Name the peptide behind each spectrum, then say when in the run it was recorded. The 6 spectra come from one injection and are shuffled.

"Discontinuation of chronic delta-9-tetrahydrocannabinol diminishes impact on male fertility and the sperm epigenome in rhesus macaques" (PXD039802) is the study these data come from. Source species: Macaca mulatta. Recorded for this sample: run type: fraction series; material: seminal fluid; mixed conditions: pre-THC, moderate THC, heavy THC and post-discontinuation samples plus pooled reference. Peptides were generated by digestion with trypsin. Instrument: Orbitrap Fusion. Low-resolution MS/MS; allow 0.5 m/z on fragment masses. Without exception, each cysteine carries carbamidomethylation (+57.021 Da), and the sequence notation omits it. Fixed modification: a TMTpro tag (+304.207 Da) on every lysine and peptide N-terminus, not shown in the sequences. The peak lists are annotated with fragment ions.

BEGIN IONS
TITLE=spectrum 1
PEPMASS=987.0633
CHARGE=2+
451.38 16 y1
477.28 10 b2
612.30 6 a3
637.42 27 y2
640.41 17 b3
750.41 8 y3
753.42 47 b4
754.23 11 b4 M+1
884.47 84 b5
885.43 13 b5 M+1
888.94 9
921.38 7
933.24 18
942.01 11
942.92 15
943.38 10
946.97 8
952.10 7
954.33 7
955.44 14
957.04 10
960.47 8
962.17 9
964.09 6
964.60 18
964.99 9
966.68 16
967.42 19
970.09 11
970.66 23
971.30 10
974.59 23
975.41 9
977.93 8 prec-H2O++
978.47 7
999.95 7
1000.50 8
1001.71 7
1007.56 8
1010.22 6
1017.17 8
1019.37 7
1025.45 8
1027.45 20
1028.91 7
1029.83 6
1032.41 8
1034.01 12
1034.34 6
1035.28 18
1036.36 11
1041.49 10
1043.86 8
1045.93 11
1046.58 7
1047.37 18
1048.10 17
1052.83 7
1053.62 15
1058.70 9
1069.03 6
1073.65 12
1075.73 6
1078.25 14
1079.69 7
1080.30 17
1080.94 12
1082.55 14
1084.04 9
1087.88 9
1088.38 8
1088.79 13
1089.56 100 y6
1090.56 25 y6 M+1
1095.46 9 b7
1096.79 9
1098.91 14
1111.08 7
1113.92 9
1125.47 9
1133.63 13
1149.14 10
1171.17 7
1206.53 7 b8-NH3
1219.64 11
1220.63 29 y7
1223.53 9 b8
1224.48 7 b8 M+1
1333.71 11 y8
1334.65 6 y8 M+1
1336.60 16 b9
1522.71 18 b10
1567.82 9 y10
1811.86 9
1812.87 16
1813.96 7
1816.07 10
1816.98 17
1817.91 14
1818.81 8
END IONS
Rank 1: TAYLMPNQLWK, 0.99
tR = 94.5 min

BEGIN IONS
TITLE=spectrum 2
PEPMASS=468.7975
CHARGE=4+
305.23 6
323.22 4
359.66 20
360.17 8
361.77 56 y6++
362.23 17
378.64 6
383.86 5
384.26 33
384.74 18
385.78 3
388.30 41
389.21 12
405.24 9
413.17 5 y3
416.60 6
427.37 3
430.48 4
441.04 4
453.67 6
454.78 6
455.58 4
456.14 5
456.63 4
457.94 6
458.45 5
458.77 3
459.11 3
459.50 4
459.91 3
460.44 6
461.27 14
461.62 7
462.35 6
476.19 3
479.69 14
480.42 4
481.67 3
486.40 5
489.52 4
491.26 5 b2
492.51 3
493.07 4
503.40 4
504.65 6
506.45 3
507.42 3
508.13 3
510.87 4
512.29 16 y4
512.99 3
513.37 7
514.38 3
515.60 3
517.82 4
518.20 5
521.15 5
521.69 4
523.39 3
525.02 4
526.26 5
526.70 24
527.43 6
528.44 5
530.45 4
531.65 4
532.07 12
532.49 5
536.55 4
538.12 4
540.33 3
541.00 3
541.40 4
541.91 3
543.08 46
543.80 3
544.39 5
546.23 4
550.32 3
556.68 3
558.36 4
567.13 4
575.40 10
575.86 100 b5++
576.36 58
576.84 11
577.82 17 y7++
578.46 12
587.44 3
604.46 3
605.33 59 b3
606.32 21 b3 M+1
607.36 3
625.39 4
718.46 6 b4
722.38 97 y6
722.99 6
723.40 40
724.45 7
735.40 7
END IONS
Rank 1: SVNIKPLVTHR, 0.99
tR = 55.0 min

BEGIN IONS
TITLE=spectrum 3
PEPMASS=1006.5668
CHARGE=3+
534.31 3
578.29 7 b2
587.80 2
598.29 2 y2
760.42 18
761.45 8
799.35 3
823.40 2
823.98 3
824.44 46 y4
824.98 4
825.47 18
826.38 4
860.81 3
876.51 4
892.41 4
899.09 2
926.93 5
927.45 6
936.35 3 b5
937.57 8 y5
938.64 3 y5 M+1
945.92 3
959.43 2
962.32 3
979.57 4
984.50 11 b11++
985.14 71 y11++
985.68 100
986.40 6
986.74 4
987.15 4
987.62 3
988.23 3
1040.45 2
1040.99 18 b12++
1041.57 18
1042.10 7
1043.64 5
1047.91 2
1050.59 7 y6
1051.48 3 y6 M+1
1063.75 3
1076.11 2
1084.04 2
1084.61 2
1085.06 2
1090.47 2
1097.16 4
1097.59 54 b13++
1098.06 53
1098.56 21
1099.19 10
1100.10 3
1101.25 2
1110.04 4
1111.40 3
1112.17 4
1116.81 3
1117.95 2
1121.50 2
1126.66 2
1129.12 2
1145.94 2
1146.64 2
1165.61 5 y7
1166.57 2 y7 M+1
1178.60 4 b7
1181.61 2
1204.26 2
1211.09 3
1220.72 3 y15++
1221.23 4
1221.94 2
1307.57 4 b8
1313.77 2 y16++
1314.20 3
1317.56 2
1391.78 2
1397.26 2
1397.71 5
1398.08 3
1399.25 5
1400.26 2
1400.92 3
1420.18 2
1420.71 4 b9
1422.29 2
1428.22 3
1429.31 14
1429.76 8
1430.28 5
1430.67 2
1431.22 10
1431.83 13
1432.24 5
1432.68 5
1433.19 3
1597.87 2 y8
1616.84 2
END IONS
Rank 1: SWPFNLEEIKDLLPEM(ox)K, 0.99
tR = 118.5 min

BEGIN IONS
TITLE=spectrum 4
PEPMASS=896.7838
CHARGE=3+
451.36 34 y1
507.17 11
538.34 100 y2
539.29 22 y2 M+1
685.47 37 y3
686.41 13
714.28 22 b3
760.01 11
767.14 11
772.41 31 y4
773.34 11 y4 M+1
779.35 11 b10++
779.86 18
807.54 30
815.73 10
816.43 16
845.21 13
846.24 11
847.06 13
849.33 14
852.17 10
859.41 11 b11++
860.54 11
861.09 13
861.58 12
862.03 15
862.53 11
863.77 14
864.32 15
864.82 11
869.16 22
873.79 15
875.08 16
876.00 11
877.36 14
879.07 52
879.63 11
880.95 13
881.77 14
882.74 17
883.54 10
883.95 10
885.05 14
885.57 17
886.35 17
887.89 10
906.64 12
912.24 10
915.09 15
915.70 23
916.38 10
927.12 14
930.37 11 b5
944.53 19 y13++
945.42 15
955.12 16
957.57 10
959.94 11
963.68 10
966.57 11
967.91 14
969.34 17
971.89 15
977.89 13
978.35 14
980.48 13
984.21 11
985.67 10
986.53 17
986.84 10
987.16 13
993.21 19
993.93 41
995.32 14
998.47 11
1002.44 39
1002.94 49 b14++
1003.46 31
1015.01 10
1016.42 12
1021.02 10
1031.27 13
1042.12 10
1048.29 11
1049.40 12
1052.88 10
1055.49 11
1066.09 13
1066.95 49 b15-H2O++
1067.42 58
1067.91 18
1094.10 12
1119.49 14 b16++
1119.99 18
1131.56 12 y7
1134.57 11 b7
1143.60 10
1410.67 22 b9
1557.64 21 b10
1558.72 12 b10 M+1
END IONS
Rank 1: YFVSEGFEFFCAQSFSK, 0.99
tR = 117.8 min

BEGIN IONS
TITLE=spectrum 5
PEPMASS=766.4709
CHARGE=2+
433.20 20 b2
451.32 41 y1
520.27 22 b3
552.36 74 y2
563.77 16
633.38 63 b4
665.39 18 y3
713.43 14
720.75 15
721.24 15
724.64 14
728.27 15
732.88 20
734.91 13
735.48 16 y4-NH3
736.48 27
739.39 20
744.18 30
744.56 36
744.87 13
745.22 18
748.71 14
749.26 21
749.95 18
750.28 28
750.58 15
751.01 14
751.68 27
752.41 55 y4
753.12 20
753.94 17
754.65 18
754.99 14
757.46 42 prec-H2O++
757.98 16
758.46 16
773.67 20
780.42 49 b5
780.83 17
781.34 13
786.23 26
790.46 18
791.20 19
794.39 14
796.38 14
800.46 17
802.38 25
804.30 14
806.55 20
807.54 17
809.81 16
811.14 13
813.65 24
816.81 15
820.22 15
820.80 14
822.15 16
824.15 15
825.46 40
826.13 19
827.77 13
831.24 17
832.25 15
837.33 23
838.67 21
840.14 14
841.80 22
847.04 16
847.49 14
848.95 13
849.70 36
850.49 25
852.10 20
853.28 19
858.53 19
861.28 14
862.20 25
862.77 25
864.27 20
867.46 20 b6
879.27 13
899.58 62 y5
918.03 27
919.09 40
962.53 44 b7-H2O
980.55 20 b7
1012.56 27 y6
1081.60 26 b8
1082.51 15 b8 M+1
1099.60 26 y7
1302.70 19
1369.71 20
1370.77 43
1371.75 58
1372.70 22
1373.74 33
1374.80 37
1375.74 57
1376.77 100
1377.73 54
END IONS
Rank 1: GASLFSITK, 0.99
tR = 82.3 min

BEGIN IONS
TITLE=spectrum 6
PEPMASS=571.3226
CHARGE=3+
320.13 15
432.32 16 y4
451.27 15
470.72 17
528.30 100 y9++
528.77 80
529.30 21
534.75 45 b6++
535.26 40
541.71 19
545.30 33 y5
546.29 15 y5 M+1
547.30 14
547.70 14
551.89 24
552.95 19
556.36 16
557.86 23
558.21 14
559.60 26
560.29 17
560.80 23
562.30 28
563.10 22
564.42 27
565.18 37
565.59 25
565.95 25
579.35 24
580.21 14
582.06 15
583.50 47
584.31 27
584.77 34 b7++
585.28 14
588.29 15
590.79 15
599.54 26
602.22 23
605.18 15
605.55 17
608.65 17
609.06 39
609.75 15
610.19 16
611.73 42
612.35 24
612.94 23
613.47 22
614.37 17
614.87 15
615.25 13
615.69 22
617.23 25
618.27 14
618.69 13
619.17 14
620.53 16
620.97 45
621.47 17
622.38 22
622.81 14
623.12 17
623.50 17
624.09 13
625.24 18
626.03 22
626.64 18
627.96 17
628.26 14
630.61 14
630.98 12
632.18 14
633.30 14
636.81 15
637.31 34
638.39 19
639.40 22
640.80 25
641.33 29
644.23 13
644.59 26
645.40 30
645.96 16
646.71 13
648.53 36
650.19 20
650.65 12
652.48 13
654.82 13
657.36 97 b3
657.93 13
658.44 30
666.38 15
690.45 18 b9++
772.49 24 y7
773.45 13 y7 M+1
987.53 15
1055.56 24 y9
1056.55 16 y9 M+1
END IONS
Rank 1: HSQPWQVLVASR, 0.98
tR = 65.5 min